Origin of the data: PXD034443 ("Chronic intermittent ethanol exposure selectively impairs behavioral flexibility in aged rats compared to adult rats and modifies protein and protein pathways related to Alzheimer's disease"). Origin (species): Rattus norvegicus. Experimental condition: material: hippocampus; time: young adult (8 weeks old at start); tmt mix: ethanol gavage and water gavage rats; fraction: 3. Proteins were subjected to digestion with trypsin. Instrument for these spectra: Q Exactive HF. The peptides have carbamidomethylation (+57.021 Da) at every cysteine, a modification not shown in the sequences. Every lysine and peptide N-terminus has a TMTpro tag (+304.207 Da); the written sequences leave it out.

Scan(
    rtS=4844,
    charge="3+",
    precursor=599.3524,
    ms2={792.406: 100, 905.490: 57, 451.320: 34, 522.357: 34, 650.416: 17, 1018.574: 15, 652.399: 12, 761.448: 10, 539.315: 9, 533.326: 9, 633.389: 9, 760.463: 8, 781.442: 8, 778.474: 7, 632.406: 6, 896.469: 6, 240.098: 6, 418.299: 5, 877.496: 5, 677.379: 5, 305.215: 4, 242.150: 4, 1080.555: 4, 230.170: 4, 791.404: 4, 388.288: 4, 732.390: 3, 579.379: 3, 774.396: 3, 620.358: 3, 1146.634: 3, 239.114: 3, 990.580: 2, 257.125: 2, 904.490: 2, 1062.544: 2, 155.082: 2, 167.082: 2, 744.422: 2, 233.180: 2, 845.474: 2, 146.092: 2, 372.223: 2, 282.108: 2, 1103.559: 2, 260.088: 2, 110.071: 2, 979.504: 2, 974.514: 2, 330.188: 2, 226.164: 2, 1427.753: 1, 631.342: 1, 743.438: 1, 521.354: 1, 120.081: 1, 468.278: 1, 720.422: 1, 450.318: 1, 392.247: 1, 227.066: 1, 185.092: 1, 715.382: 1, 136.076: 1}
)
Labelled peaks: 451.320 (y1 +K) | 226.164 (y1^2+) | 522.357 (y2 +A) | 650.416 (y3 +Q) | 778.474 (y4 +Q) | 418.299 (b1 +L) | 533.326 (b2 +D) | 620.358 (b3 +S) | 677.379 (b4 +G) | 792.406 (b5 +D) | 905.490 (b6 +L) | 1018.574 (b7 +L) | 1146.634 (b8 +Q) | 632.406 (y3-18) | 633.389 (y3-17) | 760.463 (y4-18) | 761.448 (y4-17) | 774.396 (b5-18) | 877.496 (a6) | 990.580 (a7) | 242.150 (int LQ) | 257.125 (int QQ) | 260.088 (int DSG) | 305.215 (tag ion)
Candidates, best first:
1. LDSGDLLQQAK [0.99]
Elemental formula: C66[13C]14H136N16[15N]4O25 | Calculated monoisotopic mass: 1795.0337 Da | Backbone bonds with an ion: 10 of 10 | Neutral mass: 1795.035 Da | Stretches of unproven order: none
Probable second peptide in the scan: YYTLEEIQK, 3+, precursor 599.01. Ions: 579.379 (y2) | 631.342 (b2) | 732.390 (b3) | 845.474 (b4) | 974.514 (b5) | 1103.559 (b6)